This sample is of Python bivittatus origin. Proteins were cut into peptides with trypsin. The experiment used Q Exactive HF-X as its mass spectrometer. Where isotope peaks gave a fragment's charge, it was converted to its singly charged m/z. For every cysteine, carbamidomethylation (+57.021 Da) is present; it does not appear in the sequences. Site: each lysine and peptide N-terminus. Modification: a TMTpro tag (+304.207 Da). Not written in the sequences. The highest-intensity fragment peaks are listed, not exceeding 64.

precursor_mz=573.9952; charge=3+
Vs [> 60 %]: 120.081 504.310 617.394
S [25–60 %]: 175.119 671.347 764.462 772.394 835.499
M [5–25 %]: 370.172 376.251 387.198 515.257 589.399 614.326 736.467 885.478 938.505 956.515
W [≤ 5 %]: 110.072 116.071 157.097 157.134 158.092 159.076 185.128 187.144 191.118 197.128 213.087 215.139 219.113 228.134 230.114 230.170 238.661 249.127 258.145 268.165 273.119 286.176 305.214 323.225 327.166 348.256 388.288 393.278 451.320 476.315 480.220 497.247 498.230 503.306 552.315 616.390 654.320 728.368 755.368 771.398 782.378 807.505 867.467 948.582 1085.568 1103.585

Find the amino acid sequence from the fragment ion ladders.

The precursor at m/z 573.9952 with charge 3+ has a neutral mass of 1718.964 Da.

The y series goes from the C-terminus, and its starting value is water plus a proton (19.018):
y1 175.119: +156.101 = R
y3 387.198: +212.079 = tentatively D + P, order unknown
y4 515.257: +128.059 = Q
y5 614.326: +99.069 = V
y6 671.347: +57.021 = G
y7 772.394: +101.047 = T
y8 885.478: +113.084 = L/I
y9 956.515: +71.037 = A
y10 1103.585: +147.070 = F
Interval from the last y ion to the full peptide (MH+): 616.39 = a gap of unknown composition

b ladder as read from the N-terminus, with a proton (1.007) as the base:
b1 376.251: +375.244 = A with the terminal +304.21
b2 504.310: +128.059 = Q
b3 617.394: +113.084 = L/I
b4 764.462: +147.068 = F
b5 835.499: +71.037 = A
b6 948.582: +113.083 = L/I

Reading, N- to C-terminus: AQLFALTGVQ[gap 212.079]R (unresolved stretches are given as masses). Leu and Ile weigh the same, so both are written L.

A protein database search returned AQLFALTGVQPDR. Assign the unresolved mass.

212.079 = PD (calculated 212.080)
Calculated mass 1718.964 Da; observed 1718.964 Da.

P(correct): 99%
Fragment assignments: 175.119 (y1), 387.198 (y3), 515.257 (y4), 614.326 (y5), 671.347 (y6), 772.394 (y7), 885.478 (y8), 956.515 (y9), 1103.585 (y10), 376.251 (b1), 504.310 (b2), 617.394 (b3), 764.462 (b4), 835.499 (b5), 948.582 (b6), 158.092 (y1-NH3), 273.119 (y2-NH3), 370.172 (y3-NH3), 497.247 (y4-H2O), 498.230 (y4-NH3), 249.127 (y4-H2O²⁺), 654.320 (y6-NH3), 755.368 (y7-NH3), 867.467 (y8-H2O), 938.505 (y9-H2O), 1085.568 (y10-H2O), 348.256 (a1), 476.315 (a2), 589.399 (a3), 736.467 (a4), 807.505 (a5), 157.097 (internal GV), 157.134 (internal AL-CO), 159.076 (internal TG), 185.128 (internal AL), 187.144 (internal LT-CO), 191.118 (internal FA-CO), 197.128 (internal LT-H2O), 213.087 (internal PD), 215.139 (internal LT), 219.113 (internal FA), 228.134 (internal VQ), 258.145 (internal TGV), 268.165 (internal ALT-H2O), 286.176 (internal ALT), 120.081 (immonium F), 305.214 (intact tag)